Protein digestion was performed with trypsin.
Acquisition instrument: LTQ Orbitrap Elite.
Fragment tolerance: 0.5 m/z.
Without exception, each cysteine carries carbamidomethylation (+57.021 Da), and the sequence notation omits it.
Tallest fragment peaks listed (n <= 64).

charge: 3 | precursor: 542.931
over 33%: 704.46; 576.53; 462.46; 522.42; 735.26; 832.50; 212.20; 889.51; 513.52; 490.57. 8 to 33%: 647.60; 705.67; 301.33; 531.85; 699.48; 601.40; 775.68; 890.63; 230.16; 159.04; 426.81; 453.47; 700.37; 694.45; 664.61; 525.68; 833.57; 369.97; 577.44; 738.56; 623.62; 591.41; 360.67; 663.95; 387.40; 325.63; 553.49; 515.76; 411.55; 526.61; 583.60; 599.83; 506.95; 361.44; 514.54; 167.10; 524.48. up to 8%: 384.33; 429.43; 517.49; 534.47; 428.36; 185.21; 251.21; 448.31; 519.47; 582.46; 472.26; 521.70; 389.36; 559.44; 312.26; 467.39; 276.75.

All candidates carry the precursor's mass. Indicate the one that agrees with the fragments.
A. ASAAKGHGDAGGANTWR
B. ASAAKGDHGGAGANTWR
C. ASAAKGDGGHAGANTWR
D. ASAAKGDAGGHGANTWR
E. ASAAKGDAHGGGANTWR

Pick B, ASAAKGDHGGAGANTWR. Matches (b and y ions) = 19 for A, 24 for B, 20 for C, 18 for D and 18 for E.

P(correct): 0.99
Ions assigned: 704.46 y6, 576.53 y4, 462.46 y3 or b11^2, 735.26 y15^2, 832.50 y8, 212.20 b3-H2O, 889.51 y9, 513.52 y10^2 or y16-H2O^3, 490.57 y15^3 or b12^2, 647.60 y5, 301.33 b4 or b7^2, 699.48 y14^2, 601.40 b7, 775.68 y7, 890.63 y9 13C, 230.16 b3, 426.81 b10^2, 453.47 b11-H2O^2, 833.57 y8 13C, 369.97 b8^2, 577.44 y4 13C, 738.56 b8, 663.95 y13^2, 583.60 b14^2, 599.83 y12^2, 429.43 b5, 517.49 b13-H2O^2, 519.47 y16^3, 559.44 y4-NH3